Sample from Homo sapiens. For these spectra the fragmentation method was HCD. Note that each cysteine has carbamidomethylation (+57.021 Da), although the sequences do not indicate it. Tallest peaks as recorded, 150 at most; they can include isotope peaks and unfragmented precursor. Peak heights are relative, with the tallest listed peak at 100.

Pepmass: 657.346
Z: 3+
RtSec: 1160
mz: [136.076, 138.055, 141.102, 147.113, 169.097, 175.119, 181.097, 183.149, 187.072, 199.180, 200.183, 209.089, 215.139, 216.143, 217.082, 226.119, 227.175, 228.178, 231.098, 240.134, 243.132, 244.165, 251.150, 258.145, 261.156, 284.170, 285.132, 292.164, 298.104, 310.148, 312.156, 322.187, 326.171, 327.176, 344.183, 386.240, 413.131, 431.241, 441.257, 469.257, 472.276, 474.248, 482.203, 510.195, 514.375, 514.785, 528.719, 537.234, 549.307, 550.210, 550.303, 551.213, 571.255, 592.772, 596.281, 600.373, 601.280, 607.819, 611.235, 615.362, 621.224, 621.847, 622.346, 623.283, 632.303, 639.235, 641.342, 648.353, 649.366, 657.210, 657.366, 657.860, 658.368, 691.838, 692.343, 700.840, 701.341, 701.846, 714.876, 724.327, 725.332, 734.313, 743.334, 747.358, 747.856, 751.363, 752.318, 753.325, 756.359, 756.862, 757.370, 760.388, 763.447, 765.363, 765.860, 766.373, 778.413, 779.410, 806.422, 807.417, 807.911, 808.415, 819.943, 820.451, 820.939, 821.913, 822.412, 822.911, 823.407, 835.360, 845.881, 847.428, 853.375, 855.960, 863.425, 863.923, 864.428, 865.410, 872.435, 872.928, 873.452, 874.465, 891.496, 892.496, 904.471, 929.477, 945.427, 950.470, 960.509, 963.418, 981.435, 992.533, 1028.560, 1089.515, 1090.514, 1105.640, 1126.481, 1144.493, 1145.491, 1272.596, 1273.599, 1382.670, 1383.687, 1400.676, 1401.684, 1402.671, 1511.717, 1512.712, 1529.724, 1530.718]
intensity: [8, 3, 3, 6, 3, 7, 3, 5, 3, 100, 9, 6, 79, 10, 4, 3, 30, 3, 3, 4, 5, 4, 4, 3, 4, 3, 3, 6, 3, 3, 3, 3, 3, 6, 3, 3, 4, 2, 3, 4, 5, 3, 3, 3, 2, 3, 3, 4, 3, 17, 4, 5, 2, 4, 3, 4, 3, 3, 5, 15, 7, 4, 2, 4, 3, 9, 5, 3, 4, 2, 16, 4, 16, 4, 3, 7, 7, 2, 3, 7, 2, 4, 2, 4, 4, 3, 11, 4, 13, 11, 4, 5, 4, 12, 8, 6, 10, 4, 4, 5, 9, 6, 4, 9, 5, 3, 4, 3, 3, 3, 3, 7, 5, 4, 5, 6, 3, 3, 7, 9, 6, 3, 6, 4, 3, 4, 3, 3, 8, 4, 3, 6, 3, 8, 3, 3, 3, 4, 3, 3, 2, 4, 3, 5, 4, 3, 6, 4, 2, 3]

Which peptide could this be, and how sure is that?
LLEGEDAHLTQYKKEPV
Reliability: 99%
Close rivals: none

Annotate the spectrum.
215.139 (y2) | 344.183 (y3) | 472.276 (y4) | 600.373 (y5) | 763.447 (y6) | 891.496 (y7) | 992.533 (y8) | 1105.640 (y9) | 621.847 (y10^2) | 714.876 (y12^2) | 807.911 (y14^2) | 872.435 (y15^2) | 227.175 (b2) | 865.410 (b8) | 326.171 (y3-18) | 648.353 (y11-18^2) | 863.425 (y15-18^2) | 863.923 (y15-17^2) | 199.180 (a2) | 187.072 (EG internal) | 240.134 (KE-18 internal) | 251.150 (HL internal) | 258.145 (KE internal) | 292.164 (YK internal) | 322.187 (AHL internal) | 386.240 (KKE internal) | 549.307 (YKKE internal) | 136.076 (imm. Y) | 200.183 (a2 iso1) | 216.143 (y2 iso1) | 228.178 (b2 iso1) | 622.346 (y10^2 iso1) | 808.415 (y14^2 iso1) | 864.428 (y15-17^2 iso1) | 892.496 (y7 iso1)

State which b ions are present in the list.
b2 and b8.

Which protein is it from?
Keratin, type I cytoskeletal 17 (KRT17, Q04695), residues 387 to 403.

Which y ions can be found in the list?
y2, y3, y4, y5, y6, y7, y8, y9, y10, y12, y14 and y15.